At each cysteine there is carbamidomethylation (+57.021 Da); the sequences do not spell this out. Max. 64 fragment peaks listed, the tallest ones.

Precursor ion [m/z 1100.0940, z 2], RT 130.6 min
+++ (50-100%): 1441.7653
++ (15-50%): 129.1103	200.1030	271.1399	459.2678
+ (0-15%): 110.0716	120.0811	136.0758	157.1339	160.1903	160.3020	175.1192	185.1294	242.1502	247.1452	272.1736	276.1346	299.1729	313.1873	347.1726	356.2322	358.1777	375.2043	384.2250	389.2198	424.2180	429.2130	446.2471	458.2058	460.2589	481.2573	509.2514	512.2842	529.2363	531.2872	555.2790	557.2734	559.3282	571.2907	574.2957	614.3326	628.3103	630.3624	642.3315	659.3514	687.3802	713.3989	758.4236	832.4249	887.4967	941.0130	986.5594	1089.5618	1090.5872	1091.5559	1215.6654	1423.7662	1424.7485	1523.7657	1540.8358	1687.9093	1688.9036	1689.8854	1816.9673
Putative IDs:
* AQALQFVPETQVSLLDNGLR, 0.99
Modifications: none | Molecular formula: C97H159N27O31 | Precursor error: +1.8 ppm | Intensity explained: 71% | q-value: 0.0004 | Organism: Homo sapiens | Specificity: one end was not made by the enzyme | Order not shown by the fragments: A1-Q2, P8-E9, T10-Q11, S13-L14, N17-L19
Ions assigned: 120.08 is imm F | 157.13 is int. AL-CO | 175.12 is y1 | 185.13 is int. AL | 200.10 is b2 | 242.15 is int. LQ | 247.15 is int. FV | 271.14 is b3 | 276.13 is int. QF | 313.19 is int. QAL | 356.23 is a4 | 375.20 is int. QFV | 384.23 is b4 | 389.22 is int. LQF | 459.27 is y4 | 460.26 is int. ALQF | 512.28 is b5 | 555.28 is int. PETQV | 557.27 is y5-NH3 | 574.30 is y5 | 642.33 is b6-NH3 | 659.35 is b6 | 687.38 is y6 | 758.42 is b7 | 887.50 is y8 | 986.56 is y9 | 1215.67 is y11 | 1423.77 is y13-H2O | 1424.75 is y13-NH3 | 1441.77 is y13 | 1540.84 is y14 | 1687.91 is y15 | 1688.90 is y15 M+1

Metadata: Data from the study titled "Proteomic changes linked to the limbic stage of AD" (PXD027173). The sample was obtained from Homo sapiens. Experimental condition: material: brain tissue, entorhinal cortex; clinical group: Alzheimer's disease (Braak stage III-IV); extract: NAS-d3 chemical acetylation, unenriched peptides (global proteome and acetylome). The enzyme used for digestion was trypsin. Acquisition details: instrument Q Exactive HF, fragmentation HCD.